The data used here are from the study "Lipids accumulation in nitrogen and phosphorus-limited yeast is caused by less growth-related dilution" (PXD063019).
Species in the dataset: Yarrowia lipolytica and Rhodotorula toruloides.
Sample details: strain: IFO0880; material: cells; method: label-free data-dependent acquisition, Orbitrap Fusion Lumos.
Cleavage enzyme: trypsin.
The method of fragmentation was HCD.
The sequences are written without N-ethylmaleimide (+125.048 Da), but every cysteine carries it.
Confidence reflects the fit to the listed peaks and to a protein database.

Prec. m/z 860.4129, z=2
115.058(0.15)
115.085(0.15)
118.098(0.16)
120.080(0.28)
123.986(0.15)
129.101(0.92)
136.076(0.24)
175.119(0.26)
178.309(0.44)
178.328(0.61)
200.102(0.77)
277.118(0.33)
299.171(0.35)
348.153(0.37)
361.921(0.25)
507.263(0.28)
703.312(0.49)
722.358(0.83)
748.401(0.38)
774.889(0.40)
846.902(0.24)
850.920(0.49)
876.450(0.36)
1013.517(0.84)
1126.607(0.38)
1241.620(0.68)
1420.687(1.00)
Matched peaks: 120.080 [F immonium], 175.119 [y1], 277.118 [b2], 348.153 [b3], 507.263 [y8(2+)], 722.358 [y12(2+)], 748.401 [y6], 876.450 [y7], 1013.517 [y8], 1126.607 [y9], 1241.620 [y10]
Top hit: FEAMDIHQTVEMLR - 99%
Mods: none
Molecular formula: C74H118N20O23S2
Calculated mass: 1718.8120 Da
Precursor error: -0.4 ppm
Matched intensity: 42%
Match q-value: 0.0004
Measured neutral mass: 1718.811 Da
Residues the ladder does not order: F1-E2, T9-L13